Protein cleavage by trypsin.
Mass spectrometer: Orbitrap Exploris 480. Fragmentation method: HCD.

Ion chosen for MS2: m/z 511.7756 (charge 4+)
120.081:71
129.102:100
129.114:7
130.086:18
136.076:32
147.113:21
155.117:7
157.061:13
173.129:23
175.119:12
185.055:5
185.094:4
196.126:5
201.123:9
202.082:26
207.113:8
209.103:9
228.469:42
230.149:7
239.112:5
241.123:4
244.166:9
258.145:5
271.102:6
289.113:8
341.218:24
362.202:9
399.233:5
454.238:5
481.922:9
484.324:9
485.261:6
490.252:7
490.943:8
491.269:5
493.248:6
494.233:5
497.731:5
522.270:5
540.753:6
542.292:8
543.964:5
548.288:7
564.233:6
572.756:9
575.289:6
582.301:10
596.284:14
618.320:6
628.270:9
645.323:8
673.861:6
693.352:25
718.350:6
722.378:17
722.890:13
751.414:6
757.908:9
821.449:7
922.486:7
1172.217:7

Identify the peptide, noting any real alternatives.
1) SNSLKAPSTHVTKPSFSQK, almost certain

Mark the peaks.
y1 147.113 | y3 362.202 | y6 693.352 | y7 821.449 | y8 922.486 | y12 2+ 673.861 | y13 2+ 722.378 | y13 3+ 481.922 | y14 2+ 757.908 | b2 202.082 | b3 289.113 | y1-H2O 129.102 | y1-NH3 130.086 | y2-NH3 258.145 | b2-NH3 185.055 | b3-H2O 271.102 | F immonium 120.081

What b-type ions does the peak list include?
b2 and b3.

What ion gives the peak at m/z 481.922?
At m/z 481.922: y13 3+, corresponding to the last 13 residues (PSTHVTKPSFSQK), charge 3+.